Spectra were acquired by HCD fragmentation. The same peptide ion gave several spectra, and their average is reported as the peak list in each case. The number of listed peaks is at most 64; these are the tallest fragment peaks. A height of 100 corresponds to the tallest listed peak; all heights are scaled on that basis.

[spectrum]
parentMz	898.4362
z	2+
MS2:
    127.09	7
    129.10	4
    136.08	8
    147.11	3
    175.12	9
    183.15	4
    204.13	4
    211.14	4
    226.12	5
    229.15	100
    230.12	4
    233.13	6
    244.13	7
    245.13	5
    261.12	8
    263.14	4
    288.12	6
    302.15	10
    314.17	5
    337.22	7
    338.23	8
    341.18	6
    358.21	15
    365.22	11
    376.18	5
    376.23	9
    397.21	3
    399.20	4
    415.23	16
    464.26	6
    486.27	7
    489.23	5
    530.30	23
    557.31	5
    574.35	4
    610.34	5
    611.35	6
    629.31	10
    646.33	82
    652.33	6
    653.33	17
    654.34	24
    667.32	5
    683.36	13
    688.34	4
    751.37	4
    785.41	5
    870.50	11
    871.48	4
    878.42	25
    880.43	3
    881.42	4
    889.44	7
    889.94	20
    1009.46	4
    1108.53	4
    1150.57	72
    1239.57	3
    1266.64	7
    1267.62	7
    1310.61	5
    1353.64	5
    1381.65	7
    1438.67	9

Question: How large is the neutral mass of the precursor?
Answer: The calculation (m/z − 1.00728) × 2 returns 1794.858 Da.

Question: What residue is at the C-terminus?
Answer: Lysine (K)

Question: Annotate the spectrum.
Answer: 147.11 is y1 +K, 204.13 is y2 +G, 358.21 is y4 +PG, 415.23 is y5 +G, 486.27 is y6 +A, 557.31 is y7 +A, 688.34 is y8 +M, 878.42 is b8, 1009.46 is b9 +M, 1108.53 is b10 +V, 1239.57 is b11 +M, 1310.61 is b12 +A, 1381.65 is b13 +A, 1438.67 is b14 +G, 129.10 is y1-H2O, 244.13 is y3-NH3, 341.18 is y4-NH3, 1353.64 is a13, 889.44 is p-H2O 2+, 226.12 is int. AGP, 302.15 is int. VMA

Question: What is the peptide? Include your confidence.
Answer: MRFGISEGMVMAAGPGGK 0.99

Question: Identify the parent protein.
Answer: Methionine--tRNA ligase (metG, P00959), residues 642 to 659.

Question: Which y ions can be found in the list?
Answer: y1, y2, y4, y5, y6, y7 and y8.

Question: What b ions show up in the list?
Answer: b8, b9, b10, b11, b12, b13 and b14.

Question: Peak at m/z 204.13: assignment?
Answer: You are looking at y2 at m/z 204.13, which corresponds to the last 2 residues (GK), charge 1+.